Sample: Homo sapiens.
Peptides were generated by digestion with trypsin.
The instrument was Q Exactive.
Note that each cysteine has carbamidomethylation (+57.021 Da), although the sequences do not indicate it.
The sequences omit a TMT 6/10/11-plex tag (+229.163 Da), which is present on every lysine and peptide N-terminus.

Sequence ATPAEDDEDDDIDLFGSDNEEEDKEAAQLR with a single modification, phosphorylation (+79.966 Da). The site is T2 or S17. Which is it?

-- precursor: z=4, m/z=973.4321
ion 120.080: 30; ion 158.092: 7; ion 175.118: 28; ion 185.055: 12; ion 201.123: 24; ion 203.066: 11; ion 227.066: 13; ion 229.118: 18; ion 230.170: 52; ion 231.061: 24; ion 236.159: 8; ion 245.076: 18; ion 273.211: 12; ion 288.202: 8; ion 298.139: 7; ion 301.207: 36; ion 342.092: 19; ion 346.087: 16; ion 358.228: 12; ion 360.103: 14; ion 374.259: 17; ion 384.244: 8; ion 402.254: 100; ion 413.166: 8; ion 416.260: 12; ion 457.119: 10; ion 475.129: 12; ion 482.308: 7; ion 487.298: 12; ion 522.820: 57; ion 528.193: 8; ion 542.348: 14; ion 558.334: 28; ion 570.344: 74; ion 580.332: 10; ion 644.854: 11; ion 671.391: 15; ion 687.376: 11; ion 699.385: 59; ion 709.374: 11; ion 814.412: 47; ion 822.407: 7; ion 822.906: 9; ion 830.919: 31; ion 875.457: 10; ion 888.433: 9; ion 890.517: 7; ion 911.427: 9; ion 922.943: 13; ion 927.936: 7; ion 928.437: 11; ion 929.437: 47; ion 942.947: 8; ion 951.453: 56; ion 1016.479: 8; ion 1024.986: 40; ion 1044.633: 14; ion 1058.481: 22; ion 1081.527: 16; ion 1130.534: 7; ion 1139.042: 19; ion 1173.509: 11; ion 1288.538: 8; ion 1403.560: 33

S17, not T2, is consistent with b2 at 402.254, b4 at 570.344 and b5 at 699.385. The site turns out to be S17: ATPAEDDEDDDIDLFGS[Phospho]DNEEEDKEAAQLR.

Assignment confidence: 0.99
Assignments: Imm-F = 120.080; y1-NH3 = 158.092; y1 = 175.118; internal DI-CO = 201.123; internal DD-CO = 203.066; internal ED-H2O = 227.066; internal DI = 229.118; tag ion = 230.170; internal DD = 231.061; internal ED = 245.076; a1 = 273.211; y2 = 288.202; internal PAE = 298.139; b1 = 301.207; internal EDD-H2O = 342.092; internal DDD = 346.087; internal EDD = 360.103; a2 = 374.259; b2-H2O = 384.244; b2 = 402.254; internal PAED = 413.166; y3 = 416.260; internal DDED = 475.129; y4 = 487.298; y7 2+ = 522.820; internal PAEDD = 528.193; a4 = 542.348; y5 = 558.334; b4 = 570.344; y8 2+ = 580.332; y9 2+ = 644.854; a5 = 671.391; y6 = 687.376; b5 = 699.385; y10 2+ = 709.374; b6 = 814.412; y12-NH3 2+ = 822.407; y12-NH3 2+ 13C = 822.906; y12 2+ = 830.919; y13 2+ = 888.433; b7-H2O = 911.427; y14-H3PO4 2+ = 922.943; b7 = 929.437; y15-H3PO4 2+ = 951.453; y16-H3PO4 2+ = 1024.986; y7 = 1044.633; b8 = 1058.481; y17-H3PO4 2+ = 1081.527; y18-H3PO4 2+ = 1139.042; b9 = 1173.509; b10 = 1288.538; b11 = 1403.560